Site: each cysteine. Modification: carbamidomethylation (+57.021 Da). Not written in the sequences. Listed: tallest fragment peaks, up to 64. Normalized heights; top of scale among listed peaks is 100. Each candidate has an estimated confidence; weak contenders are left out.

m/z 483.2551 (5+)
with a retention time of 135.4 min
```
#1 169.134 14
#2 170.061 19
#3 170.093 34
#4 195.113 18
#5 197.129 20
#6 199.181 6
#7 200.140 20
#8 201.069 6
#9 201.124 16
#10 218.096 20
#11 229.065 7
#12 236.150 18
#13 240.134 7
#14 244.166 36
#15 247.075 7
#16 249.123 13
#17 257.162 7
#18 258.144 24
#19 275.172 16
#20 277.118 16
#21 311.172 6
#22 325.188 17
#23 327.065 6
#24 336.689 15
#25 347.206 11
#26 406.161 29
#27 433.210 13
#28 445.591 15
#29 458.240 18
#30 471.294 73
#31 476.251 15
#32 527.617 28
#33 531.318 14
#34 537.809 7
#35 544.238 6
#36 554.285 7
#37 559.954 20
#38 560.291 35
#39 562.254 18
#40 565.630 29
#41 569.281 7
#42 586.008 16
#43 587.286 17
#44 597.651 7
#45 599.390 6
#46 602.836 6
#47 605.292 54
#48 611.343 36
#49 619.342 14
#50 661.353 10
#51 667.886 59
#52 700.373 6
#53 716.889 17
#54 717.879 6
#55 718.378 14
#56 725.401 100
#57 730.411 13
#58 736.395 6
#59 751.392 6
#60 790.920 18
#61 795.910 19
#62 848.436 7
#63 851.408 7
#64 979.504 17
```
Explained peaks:
275.172 → y2
471.294 → y4
236.150 → y4^2
599.390 → y5
537.809 → y9^2
611.343 → y10^2
667.886 → y11^2
445.591 → y11^3
725.401 → y12^2
790.920 → y13^2
527.617 → y13^3
565.630 → y14^3
200.140 → b2
347.206 → b3
476.251 → b4
605.292 → b5
718.378 → b6
257.162 → y2-H2O
258.144 → y2-NH3
602.836 → y10-NH3^2
716.889 → y12-NH3^2
458.240 → b4-H2O
587.286 → b5-H2O
700.373 → b6-H2O
169.134 → internal-PV-CO
197.129 → internal-PV
247.075 → internal-MD
249.123 → internal-FE-CO
277.118 → internal-FE
325.188 → internal-PVQ
406.161 → internal-FEE
Best candidate: AKFEELNMDLFRSTMKPVQK, probability 99%
Modifications: none
Formula: C107H174N28O31S2
Explained intensity: 62%
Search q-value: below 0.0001
Precursor neutral mass: 2411.239 Da

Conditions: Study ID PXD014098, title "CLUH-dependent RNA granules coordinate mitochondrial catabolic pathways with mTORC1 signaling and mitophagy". Source species: Mus musculus. Conditions of this sample: material: primary hepatocytes; genotype: liver-specific Cluh knockout. Protein cleavage by trypsin. For these measurements the instrument was Q Exactive and fragmentation was done by HCD.